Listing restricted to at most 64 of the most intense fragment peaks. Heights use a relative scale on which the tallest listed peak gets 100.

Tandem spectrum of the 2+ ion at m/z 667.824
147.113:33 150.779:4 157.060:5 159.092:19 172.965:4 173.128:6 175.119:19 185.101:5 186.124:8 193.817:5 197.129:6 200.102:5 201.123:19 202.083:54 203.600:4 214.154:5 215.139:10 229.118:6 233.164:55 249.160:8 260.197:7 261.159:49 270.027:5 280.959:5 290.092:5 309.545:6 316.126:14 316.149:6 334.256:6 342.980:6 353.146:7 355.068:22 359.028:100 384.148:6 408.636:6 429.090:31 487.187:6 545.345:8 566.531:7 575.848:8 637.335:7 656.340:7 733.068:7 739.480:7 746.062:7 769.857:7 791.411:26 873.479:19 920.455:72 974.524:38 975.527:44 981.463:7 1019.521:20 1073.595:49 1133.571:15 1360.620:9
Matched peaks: 920.455 y7, 202.083 b2, 147.113 y1, 791.411 y6, 1019.521 y8, 159.092 imm W, 1133.571 y9, 316.126 b3, 545.345 y4, 260.197 y2
Match: SNNVEMDWVLK - high
Mods: none | Monoisotopic mass: 1333.6336 Da | Bond coverage: 7 of 10 | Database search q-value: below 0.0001 | Organism: Mus musculus | Stretches of unproven order: S1-N2, M6-D7, W8-V9

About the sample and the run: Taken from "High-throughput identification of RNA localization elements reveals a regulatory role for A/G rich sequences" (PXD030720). Source species: Mus musculus. Sample details: material: RNA pull-down eluate from differentiated neuronal cell lysate; extract: desthiobiotinylated RNA affinity purification. The enzyme used for digestion was trypsin. Acquisition was done on Q Exactive HF. Multiply charged fragments may be listed at their singly charged m/z, since the data were charge-deconvoluted.